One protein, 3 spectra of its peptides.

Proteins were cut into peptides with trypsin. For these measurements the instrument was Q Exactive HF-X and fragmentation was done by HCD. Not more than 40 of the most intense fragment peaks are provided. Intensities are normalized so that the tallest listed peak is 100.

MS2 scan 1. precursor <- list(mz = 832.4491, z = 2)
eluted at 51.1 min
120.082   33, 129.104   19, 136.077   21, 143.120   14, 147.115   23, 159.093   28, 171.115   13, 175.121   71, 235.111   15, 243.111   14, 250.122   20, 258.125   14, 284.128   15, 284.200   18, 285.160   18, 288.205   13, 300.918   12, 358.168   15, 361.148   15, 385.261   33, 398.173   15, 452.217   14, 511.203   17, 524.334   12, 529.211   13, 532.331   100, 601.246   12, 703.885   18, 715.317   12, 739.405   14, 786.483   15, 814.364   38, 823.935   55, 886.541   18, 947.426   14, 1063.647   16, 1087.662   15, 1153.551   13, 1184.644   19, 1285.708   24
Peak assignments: immonium F = 120.082; immonium Y = 136.077; immonium W = 159.093; y1 = 175.121; b2 = 258.125; y2 = 288.205; y3 = 385.261; y4-NH3 = 524.334; y8²⁺ = 532.331; b5 = 601.246; y11²⁺ = 703.885; y12²⁺ = 739.405; y6-NH3 = 786.483; precursor-NH3²⁺ = 823.935; y8 = 1063.647
Call: WANNDFLYVRPIR
Probability: 99%

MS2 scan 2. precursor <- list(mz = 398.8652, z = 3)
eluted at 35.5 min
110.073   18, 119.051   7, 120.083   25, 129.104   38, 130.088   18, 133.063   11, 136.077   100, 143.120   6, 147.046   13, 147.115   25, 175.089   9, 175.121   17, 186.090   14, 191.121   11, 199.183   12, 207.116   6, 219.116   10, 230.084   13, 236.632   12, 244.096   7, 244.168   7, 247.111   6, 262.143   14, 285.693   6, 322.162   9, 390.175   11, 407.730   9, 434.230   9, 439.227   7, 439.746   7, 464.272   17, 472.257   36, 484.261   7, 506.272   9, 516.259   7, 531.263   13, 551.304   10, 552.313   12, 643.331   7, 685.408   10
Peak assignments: immonium H = 110.073; y1-H2O = 129.104; y1-NH3 = 130.088; immonium Y = 136.077; y1 = 147.115; b2-CH4SO = 247.111; y2 = 262.143; y7-NH3²⁺ = 434.230; y8-CH4SO²⁺ = 484.261; y4 = 506.272; y8²⁺ = 516.259; y5 = 643.331
Call: YM[Oxidation]QLHMIDK
Probability: 99%

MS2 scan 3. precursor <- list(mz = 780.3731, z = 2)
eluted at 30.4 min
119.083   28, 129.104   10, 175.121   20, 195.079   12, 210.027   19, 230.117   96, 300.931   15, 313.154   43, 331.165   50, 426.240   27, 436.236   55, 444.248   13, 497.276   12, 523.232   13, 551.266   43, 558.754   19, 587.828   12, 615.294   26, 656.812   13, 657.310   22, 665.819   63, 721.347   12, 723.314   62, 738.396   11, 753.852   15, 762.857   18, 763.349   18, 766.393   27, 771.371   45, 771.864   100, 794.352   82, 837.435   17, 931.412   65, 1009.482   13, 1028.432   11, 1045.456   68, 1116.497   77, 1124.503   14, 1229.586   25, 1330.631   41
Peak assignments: y1 = 175.121; b2 = 230.117; b3-H2O = 313.154; b3 = 331.165; b4-H2O = 426.240; y3 = 436.236; b4 = 444.248; b5-H2O = 497.276; y9²⁺ = 523.232; y4 = 551.266; y10²⁺ = 558.754; y11²⁺ = 615.294; y12-H2O²⁺ = 656.812; y12-NH3²⁺ = 657.310; y12²⁺ = 665.819; y6 = 723.314; a7 = 738.396; b7 = 766.393; precursor-H2O²⁺ = 771.371; precursor-NH3²⁺ = 771.864; y7 = 794.352; b8 = 837.435; y8 = 931.412; b10 = 1009.482; y9-NH3 = 1028.432; y9 = 1045.456; y10 = 1116.497; b11 = 1124.503; y11 = 1229.586; y12 = 1330.631
Call: TQTLANHAGDDNFR
Probability: 99%

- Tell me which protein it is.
  Glycine--tRNA ligase beta subunit (glyS, A0ABS7V3V9, Leuconostoc gelidum).

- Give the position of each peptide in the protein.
  WANNDFLYVRPIR (144-156), TQTLANHAGDDNFR (564-577), YMQLHMIDK (664-672).

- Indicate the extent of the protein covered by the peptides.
  36/686 residues (5%).